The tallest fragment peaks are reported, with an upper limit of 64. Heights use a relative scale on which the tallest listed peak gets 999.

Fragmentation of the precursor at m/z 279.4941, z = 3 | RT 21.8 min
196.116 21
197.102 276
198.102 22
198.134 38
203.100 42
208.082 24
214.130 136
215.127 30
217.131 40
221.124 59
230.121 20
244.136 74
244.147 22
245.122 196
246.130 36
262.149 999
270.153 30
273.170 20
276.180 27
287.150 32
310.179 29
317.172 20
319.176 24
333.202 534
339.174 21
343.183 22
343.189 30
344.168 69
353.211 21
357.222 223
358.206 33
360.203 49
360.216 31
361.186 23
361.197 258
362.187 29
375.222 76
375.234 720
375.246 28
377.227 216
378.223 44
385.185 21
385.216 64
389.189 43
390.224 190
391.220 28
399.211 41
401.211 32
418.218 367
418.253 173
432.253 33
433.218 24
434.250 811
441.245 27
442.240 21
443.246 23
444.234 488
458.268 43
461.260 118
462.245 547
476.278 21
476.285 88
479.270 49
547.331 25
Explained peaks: 262.149 is y2 +SR | 375.234 is y3 +I | 476.285 is y4 +T | 390.224 is y6^2 +RF | 214.130 is b2 +GR | 361.197 is b3 +F | 462.245 is b4 +T | 244.136 is y2-18 | 245.122 is y2-17 | 357.222 is y3-18 | 358.206 is y3-17 | 458.268 is y4-18 | 196.116 is b2-18 | 197.102 is b2-17 | 343.189 is b3-18 | 344.168 is b3-17 | 444.234 is b4-18 | 333.202 is a3 | 434.250 is a4 | 198.102 is b2-17 13C
Peptide: GRFTISR - high; GRFTLSR - very low
The I/L forms fit the peaks equally well.
Formula: C36H61N13O10; Precursor error: -7.1 ppm; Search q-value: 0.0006; Stretches of unproven order: S6-R7

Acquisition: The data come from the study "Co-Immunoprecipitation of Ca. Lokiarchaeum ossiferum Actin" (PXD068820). This sample is of Candidatus Lokiarchaeum ossiferum origin. Digestion: trypsin. Instrument used: timsTOF HT.